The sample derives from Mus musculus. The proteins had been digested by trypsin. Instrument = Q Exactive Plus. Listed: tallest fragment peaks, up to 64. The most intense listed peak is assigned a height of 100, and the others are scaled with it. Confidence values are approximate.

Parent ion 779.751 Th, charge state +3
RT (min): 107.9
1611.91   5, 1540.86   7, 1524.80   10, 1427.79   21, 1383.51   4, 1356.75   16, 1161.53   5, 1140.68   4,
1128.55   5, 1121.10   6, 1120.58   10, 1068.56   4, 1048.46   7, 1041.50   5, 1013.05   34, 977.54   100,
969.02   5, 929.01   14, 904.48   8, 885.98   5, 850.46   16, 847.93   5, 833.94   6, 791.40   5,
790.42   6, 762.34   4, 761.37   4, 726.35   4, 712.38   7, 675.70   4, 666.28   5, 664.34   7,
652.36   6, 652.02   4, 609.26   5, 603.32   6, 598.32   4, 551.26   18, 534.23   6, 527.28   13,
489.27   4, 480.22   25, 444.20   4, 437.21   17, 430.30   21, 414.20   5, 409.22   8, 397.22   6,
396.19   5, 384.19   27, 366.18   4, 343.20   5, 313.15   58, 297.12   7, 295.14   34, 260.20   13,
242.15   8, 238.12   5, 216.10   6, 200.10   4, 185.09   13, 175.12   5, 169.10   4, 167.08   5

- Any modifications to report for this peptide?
  Negative.

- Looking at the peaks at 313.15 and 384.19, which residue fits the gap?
  The spacing comes out at 71.04. That corresponds to alanine (A), residue mass 71.04.

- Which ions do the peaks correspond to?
  260.20  y2
430.30  y4
1140.68  y11
1356.75  y13
1427.79  y14
1540.86  y15
1611.91  y16
929.01  y19^2
977.54  y20^2
1013.05  y21^2
675.70  y21^3
185.09  b2
313.15  b3
384.19  b4
969.02  y20-NH3^2
1068.56  y22-NH3^2
167.08  b2-H2O
295.14  b3-H2O
366.18  b4-H2O
169.10  internal AP
200.10  internal QA
216.10  internal SQ
343.20  internal ASAL
414.20  internal PSASA
527.28  internal PSASAL

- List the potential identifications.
  PSQAPSASALASESARPLADGLIK
Estimated confidence: high
Runners-up: none found